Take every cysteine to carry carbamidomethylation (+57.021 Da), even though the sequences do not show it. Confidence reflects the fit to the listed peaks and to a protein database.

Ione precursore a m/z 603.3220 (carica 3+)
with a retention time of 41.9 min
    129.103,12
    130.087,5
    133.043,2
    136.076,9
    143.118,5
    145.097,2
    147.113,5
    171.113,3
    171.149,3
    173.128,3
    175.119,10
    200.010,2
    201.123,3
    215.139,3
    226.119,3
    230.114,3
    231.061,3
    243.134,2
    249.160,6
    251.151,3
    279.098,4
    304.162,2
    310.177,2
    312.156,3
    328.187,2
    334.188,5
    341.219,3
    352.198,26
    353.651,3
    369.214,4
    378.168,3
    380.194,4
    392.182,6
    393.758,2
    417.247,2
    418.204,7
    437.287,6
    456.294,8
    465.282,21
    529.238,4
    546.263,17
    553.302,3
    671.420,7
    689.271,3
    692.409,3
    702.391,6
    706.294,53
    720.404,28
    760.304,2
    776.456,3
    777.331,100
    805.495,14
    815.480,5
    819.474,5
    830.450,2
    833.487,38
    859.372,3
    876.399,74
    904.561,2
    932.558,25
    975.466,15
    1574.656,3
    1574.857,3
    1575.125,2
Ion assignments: 175.12 = y1 +R; 304.16 = y2 +E; 418.20 = y3 +N; 546.26 = y4 +Q; 706.29 = y5 +C; 353.65 = y5++; 777.33 = y6 +A; 876.40 = y7 +V; 975.47 = y8 +V; 215.14 = b2 +LT; 352.20 = b3 +H; 465.28 = b4 +L; 720.40 = b7 +PTG; 833.49 = b8 +I; 417.25 = b8++; 932.56 = b9 +V; 529.24 = y4-NH3; 689.27 = y5-NH3; 760.30 = y6-NH3; 859.37 = y7-NH3; 334.19 = b3-H2O; 702.39 = b7-H2O; 815.48 = b8-H2O; 437.29 = a4; 692.41 = a7; 805.50 = a8; 904.56 = a9; 143.12 = int. GI-CO; 171.11 = int. GI; 251.15 = int. HL; 369.21 = int. LPTG; 133.04 = imm(C(cam))
Best match: LTHLPTGIVVACQNER
ID confidence: almost certain
PTMs: only the fixed ones; Share of listed intensity explained: 80%; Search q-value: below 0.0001; Measured neutral mass: 1806.944 Da; Order taken from the database: L1-T2, P5-G7

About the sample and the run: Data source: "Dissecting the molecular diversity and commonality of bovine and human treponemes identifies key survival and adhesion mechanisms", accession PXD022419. Sample details: organism: Treponema phagedenis; material: cell pellet. Protease used: trypsin. Data acquired on Q Exactive.